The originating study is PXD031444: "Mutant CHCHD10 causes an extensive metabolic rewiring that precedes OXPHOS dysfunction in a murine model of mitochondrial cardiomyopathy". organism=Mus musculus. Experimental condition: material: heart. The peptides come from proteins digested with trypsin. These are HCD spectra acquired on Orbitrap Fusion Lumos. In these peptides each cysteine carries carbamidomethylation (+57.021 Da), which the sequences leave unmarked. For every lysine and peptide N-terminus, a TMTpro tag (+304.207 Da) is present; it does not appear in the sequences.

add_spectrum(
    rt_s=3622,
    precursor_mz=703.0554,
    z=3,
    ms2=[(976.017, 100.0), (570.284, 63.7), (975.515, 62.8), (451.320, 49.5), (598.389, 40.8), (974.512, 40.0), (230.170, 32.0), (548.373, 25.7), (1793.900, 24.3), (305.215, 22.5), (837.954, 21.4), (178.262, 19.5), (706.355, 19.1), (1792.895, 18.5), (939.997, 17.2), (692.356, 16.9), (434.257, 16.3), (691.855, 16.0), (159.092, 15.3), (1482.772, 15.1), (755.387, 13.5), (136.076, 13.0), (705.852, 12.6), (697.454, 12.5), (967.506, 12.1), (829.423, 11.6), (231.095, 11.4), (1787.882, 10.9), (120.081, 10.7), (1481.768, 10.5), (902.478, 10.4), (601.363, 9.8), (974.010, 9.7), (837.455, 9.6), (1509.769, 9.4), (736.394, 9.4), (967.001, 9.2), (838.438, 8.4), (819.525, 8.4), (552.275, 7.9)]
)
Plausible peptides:
1) EYRPETGSWVFK [90%]
Modifications: only the fixed ones; Formula: C86[13C]14H149N19[15N]4O26; Calculated monoisotopic mass: 2106.1395 Da; Precursor mass error: +2.3 ppm; Share of listed intensity explained: 33%; Cleavages seen: 4 of 11; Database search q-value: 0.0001; Organism: Mus musculus; Residues the ladder does not order: Y2-W9
Peak annotations: F immonium (120.081); Y immonium (136.076); W immonium (159.092); cleaved tag (305.215); b1 (434.257); y1 (451.320); y2 (598.389); y3 (697.454); b9 2+ (705.852); b9 2+ isotope (706.355); b3-NH3 (736.394); b10 2+ (755.387); y11 2+ (837.455); a10 (1481.768); a10 isotope (1482.772); b10 (1509.769)